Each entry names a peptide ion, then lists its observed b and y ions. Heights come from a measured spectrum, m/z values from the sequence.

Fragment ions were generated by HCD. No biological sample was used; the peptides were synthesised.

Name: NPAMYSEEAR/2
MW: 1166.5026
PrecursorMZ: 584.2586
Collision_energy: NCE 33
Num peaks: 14
175.119 10 y1
212.103 55 b2
246.156 24 y2
283.140 33 b3
375.199 10 y3
377.672 1 y6^2+
414.181 6 b4
504.241 13 y4
527.237 22 y9^2+
591.273 75 y5
754.337 100 y6
885.377 100 y7
956.414 49 y8
1053.467 3 y9

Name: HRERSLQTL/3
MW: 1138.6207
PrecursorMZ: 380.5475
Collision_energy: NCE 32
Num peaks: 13
132.102 38 y1
147.587 1 b2^2+
233.150 14 y2
290.159 16 b4^2+
294.167 22 b2
333.675 32 b5^2+
361.208 3 y3
390.217 69 b6^2+
423.210 7 b3
454.246 100 b7^2+
504.770 9 b8^2+
666.343 2 b5
779.427 5 b6

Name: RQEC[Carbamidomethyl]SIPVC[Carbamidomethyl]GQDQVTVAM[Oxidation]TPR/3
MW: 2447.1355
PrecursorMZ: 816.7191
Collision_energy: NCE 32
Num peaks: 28
175.119 2 y1
272.172 11 y2
373.219 7 y3
414.210 3 b3
436.208 2 b7^2+
520.255 8 y4
574.240 3 b4
591.292 27 y5
661.272 18 b5
690.360 16 y6
739.840 2 y13^2+
774.356 100 b6
791.408 58 y7
829.375 4 b14^2+
837.901 8 y15^2+
871.409 2 b7
890.476 19 y8
970.477 26 b8
1018.535 8 y9
1130.508 8 b9
1133.562 9 y10
1187.530 4 b10
1261.620 1 y11
1315.588 4 b11
1318.642 5 y12
1430.615 5 b12
1478.673 3 y13
1558.674 1 b13

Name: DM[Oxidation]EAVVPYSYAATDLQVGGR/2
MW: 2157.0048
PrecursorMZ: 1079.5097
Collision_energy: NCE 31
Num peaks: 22
175.119 1 y1
263.070 15 b2
289.162 4 y3
388.230 1 y4
392.112 19 b3
463.149 43 b4
516.289 1 y5
562.218 27 b5
629.373 15 y6
661.286 4 b6
744.400 3 y7
749.370 1 y14^2+
798.904 1 y15^2+
845.448 4 y8
916.485 5 y9
987.522 6 y10
1150.585 4 y11
1237.617 7 y12
1400.680 3 y13
1497.733 100 y14
1596.802 17 y15
1695.870 3 y16

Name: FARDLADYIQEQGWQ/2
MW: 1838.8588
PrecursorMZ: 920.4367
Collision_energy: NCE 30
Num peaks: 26
147.076 19 y1
219.113 2 b2
333.156 14 y2
375.214 6 b3
390.177 4 y3
476.730 11 b8^2+
490.241 14 b4
518.236 10 y4
533.272 9 b9^2+
597.301 10 b10^2+
603.325 12 b5
647.278 3 y5
661.822 12 b11^2+
674.362 25 b6
725.852 2 b12^2+
754.362 36 b13^2+
775.337 5 y6
789.389 97 b7
847.402 16 b14^2+
952.452 72 b8
1065.536 100 b9
1193.595 70 b10
1322.638 56 b11
1450.696 34 b12
1507.718 56 b13
1693.797 9 b14

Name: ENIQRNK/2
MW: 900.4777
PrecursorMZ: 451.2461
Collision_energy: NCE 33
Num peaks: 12
147.113 50 y1
244.093 42 b2
261.156 12 y2
273.161 3 y4^2+
329.703 13 y5^2+
357.177 3 b3
386.725 21 y6^2+
417.257 22 y3
545.315 100 y4
658.399 73 y5
755.379 19 b6
772.442 19 y6

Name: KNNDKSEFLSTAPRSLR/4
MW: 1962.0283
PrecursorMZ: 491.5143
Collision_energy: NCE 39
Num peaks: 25
175.119 46 y1
243.145 5 b2
288.203 5 y2
314.698 11 y5^2+
344.175 2 b6^2+
350.217 10 y6^2+
357.188 2 b3
375.235 6 y3
400.741 18 y7^2+
408.696 2 b7^2+
444.257 100 y8^2+
472.215 18 b4
500.799 85 y9^2+
536.290 3 y14^3+
574.333 85 y10^2+
600.310 8 b5
628.389 5 y5
638.854 39 y11^2+
682.370 81 y12^2+
699.426 3 y6
746.418 14 y13^2+
803.931 8 y14^2+
816.385 3 b7
887.506 5 y8
1000.590 2 y9

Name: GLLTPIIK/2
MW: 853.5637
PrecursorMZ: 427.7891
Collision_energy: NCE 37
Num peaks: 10
147.113 38 y1
171.113 45 b2
235.670 7 y4^2+
260.197 88 y2
284.197 7 b3
373.281 13 y3
385.245 2 b4
470.334 100 y4
571.381 27 y5
684.465 17 y6

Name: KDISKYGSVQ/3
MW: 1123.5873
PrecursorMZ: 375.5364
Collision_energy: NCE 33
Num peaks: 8
147.076 100 y1
244.129 22 b2
357.213 22 b3
396.716 6 b7^2+
440.232 8 b8^2+
444.245 16 b4
572.340 12 b5
879.457 4 b8

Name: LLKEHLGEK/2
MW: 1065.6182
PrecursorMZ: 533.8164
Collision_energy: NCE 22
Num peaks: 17
147.113 19 y1
227.175 21 b2
276.155 6 y2
333.177 10 y3
355.270 6 b3
420.732 100 y7^2+
446.261 8 y4
460.764 3 b8^2+
477.274 35 y8^2+
484.313 8 b4
583.320 14 y5
621.372 5 b5
712.362 31 y6
734.456 6 b6
840.457 52 y7
920.520 9 b8
953.541 3 y8

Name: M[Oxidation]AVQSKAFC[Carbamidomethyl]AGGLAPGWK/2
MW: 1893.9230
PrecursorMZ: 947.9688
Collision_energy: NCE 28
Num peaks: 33
147.113 3 y1
219.080 14 b2
318.148 23 b3
333.192 5 y2
390.214 3 y3
446.207 8 b4
487.266 100 y4
533.239 5 b5
558.303 19 y5
612.779 2 b12^2+
661.334 4 b6
704.839 2 b14^2+
725.369 4 y14^2+
728.409 3 y7
732.371 7 b7
785.430 11 y8
789.398 9 y15^2+
838.932 12 y16^2+
856.468 6 y9
874.451 4 y17^2+
874.916 2 b17^2+
879.439 5 b8
1016.498 11 y10
1039.470 2 b9
1110.507 3 b10
1163.567 16 y11
1224.550 2 b12
1234.604 24 y12
1337.634 5 b13
1362.699 9 y13
1408.671 18 b14
1449.731 15 y14
1577.789 11 y15

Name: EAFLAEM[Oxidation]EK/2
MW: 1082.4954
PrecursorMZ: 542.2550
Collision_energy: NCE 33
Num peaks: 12
147.113 5 y1
201.087 31 b2
276.155 6 y2
348.155 11 b3
368.681 3 y6^2+
423.191 18 y3
442.215 1 y7^2+
552.233 25 y4
623.271 100 y5
736.355 38 y6
883.423 16 y7
954.460 2 y8